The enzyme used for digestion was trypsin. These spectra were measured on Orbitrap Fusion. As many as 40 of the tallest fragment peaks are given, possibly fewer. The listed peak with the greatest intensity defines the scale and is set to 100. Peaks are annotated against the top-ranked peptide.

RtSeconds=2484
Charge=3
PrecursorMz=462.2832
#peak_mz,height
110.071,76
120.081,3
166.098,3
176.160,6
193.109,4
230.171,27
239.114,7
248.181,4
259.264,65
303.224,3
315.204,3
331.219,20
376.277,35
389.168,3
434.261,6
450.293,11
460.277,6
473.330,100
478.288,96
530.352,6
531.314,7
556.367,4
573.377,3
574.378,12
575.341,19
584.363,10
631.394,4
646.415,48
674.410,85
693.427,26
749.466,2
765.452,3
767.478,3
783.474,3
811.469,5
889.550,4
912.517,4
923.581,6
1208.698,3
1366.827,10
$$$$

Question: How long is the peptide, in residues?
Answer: 8 residues long.

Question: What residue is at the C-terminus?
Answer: That is lysine (K).

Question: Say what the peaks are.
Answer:
110.07  H immonium
120.08  F immonium
230.17  whole tag
239.11  int(HT)
303.22  a1
331.22  b1
376.28  y1
450.29  a2
460.28  b2-H2O
473.33  y2
478.29  b2
556.37  y3-H2O
574.38  y3
575.34  b3
646.42  a4
674.41  b4
693.43  y4-H2O
783.47  a5
811.47  b5
889.55  y6-H2O
912.52  b6

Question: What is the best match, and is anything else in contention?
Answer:
* (+229.16)-TFPVHTPK(+229.16), probability 99%

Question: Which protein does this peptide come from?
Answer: Large ribosomal subunit protein bL19 (rplS, O31742), residues 73 to 80.